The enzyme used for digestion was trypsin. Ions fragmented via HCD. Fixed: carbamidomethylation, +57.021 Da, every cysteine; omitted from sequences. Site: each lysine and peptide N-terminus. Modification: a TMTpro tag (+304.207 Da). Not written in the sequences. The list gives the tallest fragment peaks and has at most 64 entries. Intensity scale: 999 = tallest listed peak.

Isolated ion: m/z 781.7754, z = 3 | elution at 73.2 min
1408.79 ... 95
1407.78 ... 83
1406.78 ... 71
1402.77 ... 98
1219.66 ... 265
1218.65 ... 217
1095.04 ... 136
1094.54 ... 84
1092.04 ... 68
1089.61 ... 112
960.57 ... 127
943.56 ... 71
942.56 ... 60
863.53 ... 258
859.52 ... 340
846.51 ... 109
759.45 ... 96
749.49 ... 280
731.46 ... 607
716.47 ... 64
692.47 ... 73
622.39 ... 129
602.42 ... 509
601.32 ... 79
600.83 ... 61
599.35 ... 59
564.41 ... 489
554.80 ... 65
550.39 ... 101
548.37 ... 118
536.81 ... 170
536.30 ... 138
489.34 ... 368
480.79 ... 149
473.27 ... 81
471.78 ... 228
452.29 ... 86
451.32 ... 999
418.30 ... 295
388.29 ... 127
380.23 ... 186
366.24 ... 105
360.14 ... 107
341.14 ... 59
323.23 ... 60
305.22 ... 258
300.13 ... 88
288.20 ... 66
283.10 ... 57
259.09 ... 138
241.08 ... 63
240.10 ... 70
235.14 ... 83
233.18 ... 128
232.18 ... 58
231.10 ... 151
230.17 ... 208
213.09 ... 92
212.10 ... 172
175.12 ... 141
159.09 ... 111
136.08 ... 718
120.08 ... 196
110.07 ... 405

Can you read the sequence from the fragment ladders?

The precursor, m/z 781.7754 with charge state 3+, has neutral mass 2342.304 Da.

Reading from the C-terminal end, the y series starts at water plus a proton (19.018):
y1 451.32: +432.30 = K(+304.21)
y2 564.41: +113.09 = L/I
y3 692.47: +128.06 = Q
y4 749.49: +57.02 = G
y5 863.53: +114.04 = N
What remains between the final y ion and the whole peptide (MH+)? 1479.78 = an unread stretch

We read the b series from the N-terminus, starting from a proton (1.007):
b1 418.30: +417.29 = L/I with the terminal +304.21
b2 489.34: +71.04 = A
b3 602.42: +113.08 = L/I
b4 731.46: +129.04 = E
b5 859.52: +128.06 = Q
b6 960.57: +101.05 = T
b7 1089.61: +129.04 = E
b8 1218.65: +129.04 = E

Given the precursor mass, the b ion at 1218.65 and the y ion at 863.53 break bonds that are 262.14 apart: possibly V + Y

These singly charged ions give only part of the sequence: LALEQTEE<gap 262.14>NGQLK. Mass does not tell L from I, so L stands for either.

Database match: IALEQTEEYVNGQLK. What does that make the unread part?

Gap 262.14 -> YV (262.132)
Peptide mass: 2342.298 Da (calculated).

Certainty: 0.99
Ions assigned:
136.08 → immonium Y
213.09 → internal-TE-H2O
231.10 → internal-TE
241.08 → internal-EE-H2O
259.09 → internal-EE
300.13 → internal-NGQ
305.22 → tag ion
360.14 → internal-TEE
418.30 → b1
451.32 → y1
489.34 → b2
564.41 → y2
602.42 → b3
692.47 → y3
731.46 → b4
749.49 → y4
846.51 → y5-NH3
859.52 → b5
863.53 → y5
942.56 → b6-H2O
943.56 → b6-H2O M+1
960.57 → b6
1089.61 → b7
1218.65 → b8
1219.66 → b8 M+1